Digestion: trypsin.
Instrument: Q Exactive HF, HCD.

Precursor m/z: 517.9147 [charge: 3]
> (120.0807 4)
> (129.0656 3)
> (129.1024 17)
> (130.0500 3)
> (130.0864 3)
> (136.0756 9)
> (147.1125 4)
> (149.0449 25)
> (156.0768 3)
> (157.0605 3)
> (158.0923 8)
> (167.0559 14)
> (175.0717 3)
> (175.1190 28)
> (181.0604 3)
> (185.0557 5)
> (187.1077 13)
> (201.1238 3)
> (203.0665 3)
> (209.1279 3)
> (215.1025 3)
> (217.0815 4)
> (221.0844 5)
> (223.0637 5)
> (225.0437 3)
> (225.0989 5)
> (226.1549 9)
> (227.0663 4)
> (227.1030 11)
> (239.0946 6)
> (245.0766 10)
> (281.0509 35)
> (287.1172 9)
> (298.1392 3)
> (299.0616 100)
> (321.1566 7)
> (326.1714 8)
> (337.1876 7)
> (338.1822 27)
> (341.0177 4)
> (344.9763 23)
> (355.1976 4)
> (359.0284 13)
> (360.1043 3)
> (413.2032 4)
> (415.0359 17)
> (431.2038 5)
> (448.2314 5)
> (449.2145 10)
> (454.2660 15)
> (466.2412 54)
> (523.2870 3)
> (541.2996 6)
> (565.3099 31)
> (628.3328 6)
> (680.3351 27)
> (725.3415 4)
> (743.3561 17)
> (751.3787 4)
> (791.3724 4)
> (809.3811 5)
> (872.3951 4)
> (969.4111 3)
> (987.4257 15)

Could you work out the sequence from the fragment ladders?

The 3+ precursor at m/z 517.9147 corresponds to a neutral mass of 1550.722 Da.

y series, reading in from the C-terminus, initial value water plus a proton (19.018):
y1 175.1190: +156.1012 = R
y2 338.1822: +163.0632 = Y
y3 466.2412: +128.0590 = Q
y4 565.3099: +99.0687 = V
y5 680.3351: +115.0252 = D
y6 809.3811: +129.0460 = E
What remains between the final y ion and the whole peptide (MH+)? 742.35 = unidentified residues

With a proton (1.007) as the starting point, the b ladder from the N-terminus reads:
b2 226.1549: +225.1476 = a gap that could be K + P
b3 355.1976: +129.0427 = E
b4 454.2660: +99.0684 = V
b5 541.2996: +87.0336 = S
b6 628.3328: +87.0332 = S
b7 743.3561: +115.0233 = D
b8 872.3951: +129.0390 = E
b9 987.4257: +115.0306 = D

The steps fix [225.1476]EVSSDEDVQYR, where a mass stands for residues that they leave open.

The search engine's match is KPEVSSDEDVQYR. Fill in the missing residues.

Gap 225.1476 -> KP (225.148)
Total: 1550.721 Da calculated, 1550.722 Da from the precursor.

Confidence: 0.99
What each peak is:
175.12  y1 +R
338.18  y2 +Y
466.24  y3 +Q
565.31  y4 +V
680.34  y5 +D
809.38  y6 +E
226.15  b2 +KP
355.20  b3 +E
454.27  b4 +V
541.30  b5 +S
628.33  b6 +S
743.36  b7 +D
872.40  b8 +E
987.43  b9 +D
158.09  y1-17
321.16  y2-17
448.23  y3-18
449.21  y3-17
791.37  y6-18
209.13  b2-17
337.19  b3-18
523.29  b5-18
725.34  b7-18
969.41  b9-18
157.06  internal SS-18
175.07  internal SS
185.06  internal SD-18
187.11  internal VS
203.07  internal SD
215.10  internal DV
217.08  internal DE-28
227.07  internal DE-18
227.10  internal PE
245.08  internal DE
326.17  internal PEV
360.10  internal DED
413.20  internal PEVS
136.08  imm(Y)